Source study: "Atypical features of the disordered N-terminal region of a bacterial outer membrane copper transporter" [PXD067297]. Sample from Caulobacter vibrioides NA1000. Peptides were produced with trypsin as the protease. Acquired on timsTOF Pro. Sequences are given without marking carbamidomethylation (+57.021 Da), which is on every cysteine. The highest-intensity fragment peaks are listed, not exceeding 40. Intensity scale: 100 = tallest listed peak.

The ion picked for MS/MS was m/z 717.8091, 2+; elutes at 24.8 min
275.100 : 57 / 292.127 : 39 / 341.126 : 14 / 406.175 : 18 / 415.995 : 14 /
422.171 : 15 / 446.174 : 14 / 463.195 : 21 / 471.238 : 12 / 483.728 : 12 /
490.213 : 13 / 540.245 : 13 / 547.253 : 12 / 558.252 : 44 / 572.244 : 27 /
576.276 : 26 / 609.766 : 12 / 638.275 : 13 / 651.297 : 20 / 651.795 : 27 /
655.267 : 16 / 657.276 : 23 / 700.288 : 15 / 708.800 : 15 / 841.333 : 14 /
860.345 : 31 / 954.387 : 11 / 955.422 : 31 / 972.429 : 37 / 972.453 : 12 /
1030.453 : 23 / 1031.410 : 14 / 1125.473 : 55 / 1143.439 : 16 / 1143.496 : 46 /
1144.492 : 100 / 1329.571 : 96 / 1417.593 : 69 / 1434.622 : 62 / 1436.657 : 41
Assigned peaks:
y(2)	292.127
y(3)	406.175
y(4)-NH3	446.174
y(4)	463.195
internal IGNW	471.238
b(6)-H2O	540.245
b(6)	558.252
b(12)^2	572.244
y(5)	576.276
b(7)-H2O	655.267
precursor-H2O^2	708.800
b(9)-H2O	841.333
y(8)-NH3	860.345
b(10)	972.429
b(12)-H2O	1125.473
b(12)	1143.496
b(13)	1329.571
precursor	1434.622
Call: EGGEGKDADIGNWS
Confidence: strong
Molecular formula: C59H87N17O25 | Calculated mass: 1433.6059 Da | Error: -1.6 ppm | Explained intensity: 51% | Bond coverage: 6 of 13 | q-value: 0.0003 | Source protein: Type II secretion system core protein G (CCNA_00175, A0A0H3C653) | Observed mass: 1433.604 Da | Order not fixed by the main ion series: E1-K6, D7-D9